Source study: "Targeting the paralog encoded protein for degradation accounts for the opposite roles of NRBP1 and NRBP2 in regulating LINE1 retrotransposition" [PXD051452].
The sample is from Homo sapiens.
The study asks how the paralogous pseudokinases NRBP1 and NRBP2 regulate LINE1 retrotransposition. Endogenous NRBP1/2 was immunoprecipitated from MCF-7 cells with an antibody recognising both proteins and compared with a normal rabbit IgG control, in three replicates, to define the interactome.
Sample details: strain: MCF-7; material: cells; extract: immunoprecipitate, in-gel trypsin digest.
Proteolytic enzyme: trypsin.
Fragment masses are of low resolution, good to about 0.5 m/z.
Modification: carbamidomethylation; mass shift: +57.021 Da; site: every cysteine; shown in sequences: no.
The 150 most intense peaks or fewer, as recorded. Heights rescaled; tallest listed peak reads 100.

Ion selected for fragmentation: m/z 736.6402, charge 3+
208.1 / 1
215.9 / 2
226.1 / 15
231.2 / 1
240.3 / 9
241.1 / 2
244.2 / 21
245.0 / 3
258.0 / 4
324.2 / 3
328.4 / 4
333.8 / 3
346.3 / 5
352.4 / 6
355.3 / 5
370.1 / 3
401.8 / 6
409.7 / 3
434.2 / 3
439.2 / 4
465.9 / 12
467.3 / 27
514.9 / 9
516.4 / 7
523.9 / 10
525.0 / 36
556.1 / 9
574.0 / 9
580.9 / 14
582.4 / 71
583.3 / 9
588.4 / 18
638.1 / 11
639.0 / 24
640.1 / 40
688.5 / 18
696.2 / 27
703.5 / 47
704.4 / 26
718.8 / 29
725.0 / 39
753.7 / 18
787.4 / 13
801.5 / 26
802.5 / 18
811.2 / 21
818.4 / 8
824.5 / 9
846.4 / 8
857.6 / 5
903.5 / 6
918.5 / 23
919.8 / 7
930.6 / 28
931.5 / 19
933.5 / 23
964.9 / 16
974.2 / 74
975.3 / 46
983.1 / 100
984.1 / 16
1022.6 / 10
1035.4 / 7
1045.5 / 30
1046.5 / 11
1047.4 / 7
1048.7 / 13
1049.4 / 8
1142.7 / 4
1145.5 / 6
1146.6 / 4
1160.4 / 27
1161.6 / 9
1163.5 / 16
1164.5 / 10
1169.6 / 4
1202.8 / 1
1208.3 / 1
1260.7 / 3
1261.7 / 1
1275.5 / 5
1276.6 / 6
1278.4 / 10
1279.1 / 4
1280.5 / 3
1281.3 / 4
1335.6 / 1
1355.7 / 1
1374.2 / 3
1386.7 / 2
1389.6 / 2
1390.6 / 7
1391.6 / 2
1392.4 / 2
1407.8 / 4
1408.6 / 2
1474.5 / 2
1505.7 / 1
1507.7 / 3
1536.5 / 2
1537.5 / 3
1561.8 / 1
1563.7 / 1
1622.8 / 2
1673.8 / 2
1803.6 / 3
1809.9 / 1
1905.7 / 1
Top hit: TDGEGEDPECLGEGKM(+15.99)ENPK
Certainty: high
Modified residues: oxidation on M16; Molecular formula: C87H138N24O39S2; Calculated mass: 2206.8994 Da; Precursor mass error: -0.3 ppm; Matched intensity: 25%; Backbone bonds with an ion: 6 of 19; Protein: Immunity-related GTPase family Q protein (IRGQ, Q8WZA9); Residues: 331-350; Order taken from the database: T1-E4, G5-P8, C10-G12, G14-N18, P19-K20
What each peak is: y2 244.2, b9++ or y8-H2O++ 465.9, y11++ 640.1, b8 or y7-H2O 801.5, y16++ 903.5, b9 or y8-H2O 930.6, b18-H2O++ 974.2, b18++ 983.1, b19-H2O++ 1022.6, b12 1260.7, b12 isotope 1261.7, b13 1389.6, y12 1407.8, y12 isotope 1408.6